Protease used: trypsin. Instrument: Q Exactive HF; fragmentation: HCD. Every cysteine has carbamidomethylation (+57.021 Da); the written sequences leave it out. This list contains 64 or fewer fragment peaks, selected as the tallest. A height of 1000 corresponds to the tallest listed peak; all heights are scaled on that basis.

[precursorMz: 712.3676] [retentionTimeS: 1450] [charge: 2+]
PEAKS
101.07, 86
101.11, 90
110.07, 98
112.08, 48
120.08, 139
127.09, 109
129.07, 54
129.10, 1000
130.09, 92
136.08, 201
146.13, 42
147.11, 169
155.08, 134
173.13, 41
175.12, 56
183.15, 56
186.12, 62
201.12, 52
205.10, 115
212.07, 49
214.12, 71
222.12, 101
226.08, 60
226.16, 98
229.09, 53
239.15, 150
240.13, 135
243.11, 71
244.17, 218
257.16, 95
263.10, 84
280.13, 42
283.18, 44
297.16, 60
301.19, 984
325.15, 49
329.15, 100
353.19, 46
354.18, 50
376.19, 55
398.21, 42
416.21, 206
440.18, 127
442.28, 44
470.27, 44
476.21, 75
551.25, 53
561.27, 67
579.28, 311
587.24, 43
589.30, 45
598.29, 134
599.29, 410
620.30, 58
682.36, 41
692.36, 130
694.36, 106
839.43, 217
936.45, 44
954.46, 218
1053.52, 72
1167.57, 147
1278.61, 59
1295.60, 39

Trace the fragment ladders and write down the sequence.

Precursor neutral mass is 1422.721 Da (m/z 712.3676, charge state 2+).

y series, read from the C-terminus, beginning at water plus a proton (19.018):
y1 147.11: +128.09 = K
y2 244.17: +97.06 = P
y3 301.19: +57.02 = G
y4 416.21: +115.02 = D
y5 579.28: +163.07 = Y
y6 692.36: +113.08 = L/I
y7 839.43: +147.07 = F
y8 954.46: +115.03 = D
y9 1053.52: +99.06 = V
y10 1167.57: +114.05 = N
Delta mass, final y ion to intact peptide (MH+): 256.16 = a gap (could be K + Q, in either order)

b ions: N-terminus first, starting mass one proton (1.007):
b2 257.16: +256.15 = a gap (could be K + Q, in either order)
b4 470.27: +213.11 = a gap (could be G + R, or N + V, in either order)

What the steps support is [256.15 Da]NVDFLYDGPK; they leave the rest open. Mass does not tell L from I, so L stands for either.

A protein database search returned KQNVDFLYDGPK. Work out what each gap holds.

- KQ: calculated 256.154, observed 256.15
Total: 1422.714 Da calculated, 1422.721 Da from the precursor.

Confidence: near certain
Matched peaks:
immonium Q: 101.07
a1: 101.11
immonium F: 120.08
internal-GP-CO: 127.09
y1-H2O: 129.10
y1-NH3: 130.09
immonium Y: 136.08
y1: 147.11
internal-GP: 155.08
internal-NV-CO: 186.12
internal-NV: 214.12
y2-H2O: 226.16
b2-H2O: 239.15
b2-NH3: 240.13
internal-QN: 243.11
y2: 244.17
b2: 257.16
internal-DF: 263.10
y3-H2O: 283.18
y3: 301.19
internal-NVD: 329.15
b3-NH3: 354.18
internal-DFL: 376.19
y4-H2O: 398.21
y4: 416.21
a4: 442.28
b4: 470.27
internal-NVDF: 476.21
y5: 579.28
y6: 692.36
y7: 839.43
y8-H2O: 936.45
y8: 954.46
y9: 1053.52
y10: 1167.57
y11-NH3: 1278.61